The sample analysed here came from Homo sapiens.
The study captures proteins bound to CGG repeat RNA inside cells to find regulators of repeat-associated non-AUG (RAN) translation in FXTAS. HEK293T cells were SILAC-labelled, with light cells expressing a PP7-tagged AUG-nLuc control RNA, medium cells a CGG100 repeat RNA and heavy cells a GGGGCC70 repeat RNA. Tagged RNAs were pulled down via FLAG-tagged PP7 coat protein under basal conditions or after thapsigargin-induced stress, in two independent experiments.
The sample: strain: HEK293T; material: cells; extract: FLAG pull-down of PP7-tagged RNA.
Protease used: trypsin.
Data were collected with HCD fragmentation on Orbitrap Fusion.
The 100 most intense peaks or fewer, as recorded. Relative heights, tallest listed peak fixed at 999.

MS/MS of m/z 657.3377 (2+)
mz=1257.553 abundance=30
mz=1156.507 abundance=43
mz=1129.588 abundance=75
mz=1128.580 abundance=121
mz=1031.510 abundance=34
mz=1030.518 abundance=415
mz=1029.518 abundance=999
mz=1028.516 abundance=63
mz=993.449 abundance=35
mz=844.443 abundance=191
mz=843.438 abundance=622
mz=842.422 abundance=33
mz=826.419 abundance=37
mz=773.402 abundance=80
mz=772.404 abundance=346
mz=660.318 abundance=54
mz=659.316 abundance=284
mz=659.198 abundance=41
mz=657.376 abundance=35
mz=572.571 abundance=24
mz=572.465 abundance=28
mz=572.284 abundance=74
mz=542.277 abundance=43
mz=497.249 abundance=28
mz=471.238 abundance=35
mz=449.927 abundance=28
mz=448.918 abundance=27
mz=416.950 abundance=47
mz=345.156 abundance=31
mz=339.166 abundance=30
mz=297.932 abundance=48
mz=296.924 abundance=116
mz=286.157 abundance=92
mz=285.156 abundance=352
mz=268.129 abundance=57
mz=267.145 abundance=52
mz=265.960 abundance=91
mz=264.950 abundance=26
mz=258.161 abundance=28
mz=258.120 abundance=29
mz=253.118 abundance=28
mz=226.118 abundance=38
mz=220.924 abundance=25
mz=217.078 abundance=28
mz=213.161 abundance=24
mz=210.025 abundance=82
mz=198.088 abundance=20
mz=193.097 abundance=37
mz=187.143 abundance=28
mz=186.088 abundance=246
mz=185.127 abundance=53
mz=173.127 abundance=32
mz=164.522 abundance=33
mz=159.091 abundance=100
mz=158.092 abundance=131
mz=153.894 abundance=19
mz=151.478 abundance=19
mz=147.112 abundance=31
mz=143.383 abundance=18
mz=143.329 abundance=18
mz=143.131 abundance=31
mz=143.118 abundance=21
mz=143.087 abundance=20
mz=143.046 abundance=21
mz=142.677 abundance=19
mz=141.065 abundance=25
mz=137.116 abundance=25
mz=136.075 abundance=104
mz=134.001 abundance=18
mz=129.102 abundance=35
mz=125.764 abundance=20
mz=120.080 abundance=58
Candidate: NAVWALSNLC(+57.02)R(+10.01), 99%
PTMs: carbamidomethylation on C10 and a heavy SILAC label on R11 | Elemental formula: C50[13C]6H90N14[15N]4O16S | Precursor error: +1.7 ppm | Share of listed intensity explained: 73% | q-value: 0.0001 | Residues the ladder does not order: N1-A2, N8-L9
Labelled peaks: 1029.518 y8; 843.438 y7; 1030.518 y8+i; 285.156 b3; 772.404 y6; 659.316 y5; 186.088 b2; 844.443 y7+i; 158.092 a2; 1128.580 y9; 159.091 imm(W); 286.157 VW internal; 773.402 y6+i; 1129.588 y9+i; 572.284 y4; 268.129 b3-17; 660.318 y5+i; 185.127 y1; 267.145 b3-18; 542.277 b5; 826.419 y7-17; 471.238 b4; 345.156 y2; 258.161 VW-28 internal